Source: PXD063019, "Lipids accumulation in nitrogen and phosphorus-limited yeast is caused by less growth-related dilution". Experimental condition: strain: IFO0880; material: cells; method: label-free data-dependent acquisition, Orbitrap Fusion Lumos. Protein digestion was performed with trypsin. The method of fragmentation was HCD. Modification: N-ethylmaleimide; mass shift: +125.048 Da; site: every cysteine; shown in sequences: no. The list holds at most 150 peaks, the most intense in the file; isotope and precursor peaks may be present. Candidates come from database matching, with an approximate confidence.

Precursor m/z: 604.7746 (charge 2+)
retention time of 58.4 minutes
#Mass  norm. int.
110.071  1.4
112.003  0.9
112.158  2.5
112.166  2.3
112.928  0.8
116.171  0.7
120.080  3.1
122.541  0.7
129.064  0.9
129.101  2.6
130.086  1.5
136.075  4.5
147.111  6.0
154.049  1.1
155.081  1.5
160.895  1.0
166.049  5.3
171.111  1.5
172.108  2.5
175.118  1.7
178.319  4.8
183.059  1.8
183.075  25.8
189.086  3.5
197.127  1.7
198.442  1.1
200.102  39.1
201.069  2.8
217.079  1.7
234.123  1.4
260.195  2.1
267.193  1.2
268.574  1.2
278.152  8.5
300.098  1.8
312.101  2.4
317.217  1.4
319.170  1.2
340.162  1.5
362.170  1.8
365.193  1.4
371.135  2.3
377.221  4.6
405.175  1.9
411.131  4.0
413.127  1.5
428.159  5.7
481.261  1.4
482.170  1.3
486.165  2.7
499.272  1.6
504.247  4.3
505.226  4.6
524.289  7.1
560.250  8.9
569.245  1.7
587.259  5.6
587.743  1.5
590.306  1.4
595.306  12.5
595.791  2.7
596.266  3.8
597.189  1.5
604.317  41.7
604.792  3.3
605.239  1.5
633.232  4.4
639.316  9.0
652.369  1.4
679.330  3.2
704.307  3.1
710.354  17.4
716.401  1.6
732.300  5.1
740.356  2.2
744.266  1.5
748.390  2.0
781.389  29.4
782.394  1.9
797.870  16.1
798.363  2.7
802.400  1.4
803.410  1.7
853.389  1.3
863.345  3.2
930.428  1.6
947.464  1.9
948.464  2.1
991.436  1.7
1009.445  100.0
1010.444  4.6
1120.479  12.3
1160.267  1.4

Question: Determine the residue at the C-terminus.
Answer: Residue: lysine (K).

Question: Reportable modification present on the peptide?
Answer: None.

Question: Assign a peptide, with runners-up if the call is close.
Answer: AQCAADFVMK, 99%

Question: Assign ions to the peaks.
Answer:
1009.45	y8+
200.10	b2+
781.39	y7+
183.08	b2-NH3+
710.35	y6+
1120.48	y9-NH3+
639.32	y5+
560.25	y9-H2O++
278.15	y2+
524.29	y4+
147.11	y1+
428.16	b3+
377.22	y3+
1010.44	y8+ isotope
505.23	y8++
411.13	b3-NH3+
596.27	precursor-NH3++
120.08	imm. F
486.17	internal CAAD
129.10	y1-H2O+
172.11	a2+
371.14	internal CAA
782.39	y7+ isotope
405.18	internal AADF
362.17	internal DFV
300.10	internal CA
991.44	y8-H2O+
130.09	y1-NH3+
482.17	b4-NH3+

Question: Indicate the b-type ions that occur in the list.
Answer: b2 and b3.

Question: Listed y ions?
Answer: y1, y2, y3, y4, y5, y6, y7 and y8.

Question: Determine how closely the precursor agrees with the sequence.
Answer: Using the theoretical m/z of 604.7756, one obtains an error of -1.6 ppm.